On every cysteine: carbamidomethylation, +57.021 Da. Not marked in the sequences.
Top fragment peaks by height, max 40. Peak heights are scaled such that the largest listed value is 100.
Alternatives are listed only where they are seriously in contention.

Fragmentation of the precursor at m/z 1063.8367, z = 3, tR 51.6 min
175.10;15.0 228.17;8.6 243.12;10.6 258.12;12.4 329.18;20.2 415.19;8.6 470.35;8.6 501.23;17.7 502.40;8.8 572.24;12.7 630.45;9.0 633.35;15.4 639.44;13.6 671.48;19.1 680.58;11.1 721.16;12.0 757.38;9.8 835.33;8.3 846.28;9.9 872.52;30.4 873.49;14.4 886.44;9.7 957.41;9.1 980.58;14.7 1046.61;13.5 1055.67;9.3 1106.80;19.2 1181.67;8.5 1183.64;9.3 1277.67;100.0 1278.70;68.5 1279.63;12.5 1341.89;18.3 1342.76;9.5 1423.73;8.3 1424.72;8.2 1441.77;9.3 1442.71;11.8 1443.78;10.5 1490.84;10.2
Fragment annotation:
175.10 → y1+
415.19 → b3+
501.23 → y4-H2O+
639.44 → y12++
680.58 → b11++
757.38 → b6+
872.52 → b7+
873.49 → b7+ 13C
980.58 → y9+
1277.67 → y12+
1278.70 → y12+ 13C
1441.77 → b12-NH3+
1490.84 → y14+
Best hit: NHYTQLDPCETVIQNVPSLSESGTNTER, probability 0.90
PTMs: only the fixed ones | Elemental formula: C132H209N39O51S | Mass error: +6.3 ppm | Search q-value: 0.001 | Protein: Dynein, putative (Tb11.01.5910, Q382A7) | Organism: Trypanosoma brucei | Stretches of unproven order: N1-Y3, T4-L6, P8-T11, V12-Q14, N15-V16, P17-L19, S20-E27

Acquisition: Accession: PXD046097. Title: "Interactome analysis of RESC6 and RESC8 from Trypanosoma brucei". Species: Trypanosoma brucei. Enzyme: trypsin. Tandem mass spectra were obtained on Orbitrap Fusion Lumos by means of HCD fragmentation. Fragment m/z values are accurate only to about 0.5.